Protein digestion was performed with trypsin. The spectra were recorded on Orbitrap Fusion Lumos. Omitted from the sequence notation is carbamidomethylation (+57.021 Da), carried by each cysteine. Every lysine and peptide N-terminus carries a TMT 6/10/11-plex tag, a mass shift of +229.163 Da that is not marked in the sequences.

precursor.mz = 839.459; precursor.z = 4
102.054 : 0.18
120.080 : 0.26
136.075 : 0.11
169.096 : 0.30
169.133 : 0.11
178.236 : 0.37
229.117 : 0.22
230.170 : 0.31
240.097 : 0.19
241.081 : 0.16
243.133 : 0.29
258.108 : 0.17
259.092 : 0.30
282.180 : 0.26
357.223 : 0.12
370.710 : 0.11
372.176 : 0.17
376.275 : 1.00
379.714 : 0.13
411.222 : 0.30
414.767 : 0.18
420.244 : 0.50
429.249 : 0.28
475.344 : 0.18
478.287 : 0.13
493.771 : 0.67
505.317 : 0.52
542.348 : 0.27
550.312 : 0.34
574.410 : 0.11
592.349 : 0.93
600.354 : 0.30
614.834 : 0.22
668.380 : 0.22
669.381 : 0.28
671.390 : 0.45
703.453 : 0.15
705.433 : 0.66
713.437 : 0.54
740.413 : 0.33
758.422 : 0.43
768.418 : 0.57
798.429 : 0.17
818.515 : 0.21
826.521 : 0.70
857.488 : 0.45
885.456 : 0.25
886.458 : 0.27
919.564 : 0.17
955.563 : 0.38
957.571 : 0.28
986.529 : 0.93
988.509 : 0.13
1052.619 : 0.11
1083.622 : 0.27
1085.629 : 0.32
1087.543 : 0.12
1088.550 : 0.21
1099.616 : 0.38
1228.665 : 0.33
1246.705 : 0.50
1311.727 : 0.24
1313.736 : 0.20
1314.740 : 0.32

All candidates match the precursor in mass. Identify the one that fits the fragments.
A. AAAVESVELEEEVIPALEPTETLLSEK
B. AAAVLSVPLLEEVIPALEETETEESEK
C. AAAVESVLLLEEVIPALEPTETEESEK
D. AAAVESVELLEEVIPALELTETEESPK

A, namely AAAVESVELEEEVIPALEPTETLLSEK. How many b and y ions match? 14 for A, 4 for B, 8 for C and 7 for D.

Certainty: firm
Ions assigned: 102.054 -> imm. E | 230.170 -> tag ion | 282.180 -> int IPA | 372.176 -> int ELE | 376.275 -> y1 | 411.222 -> int PALE | 505.317 -> y2 | 542.348 -> b4 | 592.349 -> y3 | 671.390 -> b5 | 705.433 -> y4 | 740.413 -> b6-H2O | 758.422 -> b6 | 818.515 -> y5 | 857.488 -> b7 | 919.564 -> y6 | 986.529 -> b8 | 1099.616 -> b9 | 1228.665 -> b10 | 1246.705 -> y9